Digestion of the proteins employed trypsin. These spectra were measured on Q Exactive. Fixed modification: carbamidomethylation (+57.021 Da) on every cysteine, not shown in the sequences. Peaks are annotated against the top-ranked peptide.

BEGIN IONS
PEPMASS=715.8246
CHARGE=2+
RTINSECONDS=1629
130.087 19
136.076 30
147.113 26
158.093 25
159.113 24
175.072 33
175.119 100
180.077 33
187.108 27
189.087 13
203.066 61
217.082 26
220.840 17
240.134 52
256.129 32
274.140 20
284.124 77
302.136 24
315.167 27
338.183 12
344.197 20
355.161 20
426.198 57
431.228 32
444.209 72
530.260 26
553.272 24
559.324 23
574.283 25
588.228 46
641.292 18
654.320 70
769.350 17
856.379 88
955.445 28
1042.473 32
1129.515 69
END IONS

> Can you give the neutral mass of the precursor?
Multiplying (m/z − 1.00728) by 2 gives a neutral mass of 1429.635 Da.

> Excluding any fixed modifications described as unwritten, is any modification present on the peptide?
The answer is no.

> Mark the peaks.
  136.08 immonium Y
  158.09 y1-NH3
  159.11 internal SV-CO
  175.07 a2
  175.12 y1
  187.11 internal SV
  189.09 internal TS
  203.07 b2
  217.08 internal DT
  274.14 a3
  284.12 b3-H2O
  302.14 b3
  338.18 y2
  553.27 y4
  654.32 y5
  769.35 y6
  856.38 y7
  955.45 y8
  1042.47 y9
  1129.52 y10

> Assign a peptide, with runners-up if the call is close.
DSVSSVSDTSQYR (near certain)

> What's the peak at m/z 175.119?
m/z 175.119 is due to y1, that is, the last residue (R), charge 1+.

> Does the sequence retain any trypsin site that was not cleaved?
None were missed.

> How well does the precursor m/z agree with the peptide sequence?
Calc. m/z 715.8233, error +1.8 ppm.